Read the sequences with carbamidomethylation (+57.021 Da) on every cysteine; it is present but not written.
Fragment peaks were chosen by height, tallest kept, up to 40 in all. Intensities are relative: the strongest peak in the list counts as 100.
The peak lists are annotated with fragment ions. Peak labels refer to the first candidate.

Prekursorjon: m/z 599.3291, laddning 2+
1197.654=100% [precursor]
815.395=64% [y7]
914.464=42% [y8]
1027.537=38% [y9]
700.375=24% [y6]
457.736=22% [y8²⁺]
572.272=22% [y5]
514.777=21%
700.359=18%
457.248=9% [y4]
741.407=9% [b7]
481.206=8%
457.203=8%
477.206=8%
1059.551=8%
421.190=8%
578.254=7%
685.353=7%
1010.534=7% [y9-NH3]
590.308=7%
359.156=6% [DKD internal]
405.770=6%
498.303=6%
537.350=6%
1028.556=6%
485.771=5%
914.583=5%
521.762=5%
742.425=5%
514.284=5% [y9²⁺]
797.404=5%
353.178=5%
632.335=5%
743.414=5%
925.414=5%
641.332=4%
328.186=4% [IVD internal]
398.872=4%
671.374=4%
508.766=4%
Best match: AVIVDKDNAPR
Confidence: 99%
Competing matches: none
Monoisotopic mass: 1196.6513 Da
Explained intensity: 65%
Bonds covered: 6 of 10
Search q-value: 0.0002
Protein: 3-hydroxyisobutyryl-CoA hydrolase (CA606_06630, A0A290MT10)
Position in protein: 309-319
Measured neutral mass: 1196.644 Da
Order not fixed by the main ion series: A1-V2, N8-R11

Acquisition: Species sampled: Caulobacter vibrioides. The sample: material: whole cells (total protein fraction). Proteins were proteolysed with trypsin. The mass spectrometer was timsTOF Pro.